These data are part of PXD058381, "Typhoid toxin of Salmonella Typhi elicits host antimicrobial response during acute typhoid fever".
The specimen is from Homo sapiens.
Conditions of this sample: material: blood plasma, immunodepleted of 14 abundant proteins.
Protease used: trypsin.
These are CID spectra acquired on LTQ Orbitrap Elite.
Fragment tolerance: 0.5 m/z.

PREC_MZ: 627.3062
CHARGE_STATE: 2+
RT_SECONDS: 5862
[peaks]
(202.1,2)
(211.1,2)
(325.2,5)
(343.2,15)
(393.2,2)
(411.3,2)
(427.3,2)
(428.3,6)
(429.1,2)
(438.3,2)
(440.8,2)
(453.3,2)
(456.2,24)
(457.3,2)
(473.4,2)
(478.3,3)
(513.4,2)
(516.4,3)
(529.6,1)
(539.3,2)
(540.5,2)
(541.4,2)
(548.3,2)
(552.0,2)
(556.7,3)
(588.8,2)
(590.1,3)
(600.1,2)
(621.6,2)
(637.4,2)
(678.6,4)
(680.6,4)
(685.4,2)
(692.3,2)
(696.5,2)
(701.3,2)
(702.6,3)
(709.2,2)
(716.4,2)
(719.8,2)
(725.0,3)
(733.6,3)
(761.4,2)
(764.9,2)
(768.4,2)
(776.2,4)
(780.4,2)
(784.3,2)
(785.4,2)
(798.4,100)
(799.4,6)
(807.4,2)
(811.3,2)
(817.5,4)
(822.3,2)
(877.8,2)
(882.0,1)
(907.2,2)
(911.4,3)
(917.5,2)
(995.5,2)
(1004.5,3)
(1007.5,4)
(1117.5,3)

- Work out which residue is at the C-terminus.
  Residue: lysine (K).

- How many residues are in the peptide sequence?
  The peptide has 10 residues.

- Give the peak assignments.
  798.4 -> y6 | 911.4 -> y7 +I | 556.7 -> y9^2 +SN | 343.2 -> b3 +[+27.9949]-ISN | 456.2 -> b4 +I | 1007.5 -> y8-H2O | 325.2 -> b3-H2O | 428.3 -> a4 | 799.4 -> y6 M+1

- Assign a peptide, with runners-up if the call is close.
  [+27.9949]-ISNIPDEYFK
Chance of being right: 0.90

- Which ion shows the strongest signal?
  The annotation at m/z 798.4 is y6, which stands for the last 6 residues (PDEYFK), charge 1+.

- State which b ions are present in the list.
  b3 and b4.

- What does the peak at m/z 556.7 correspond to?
  The peak at m/z 556.7 comes from y9^2, that is, the last 9 residues (SNIPDEYFK), charge 2+.

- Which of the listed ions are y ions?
  y6, y7 and y9.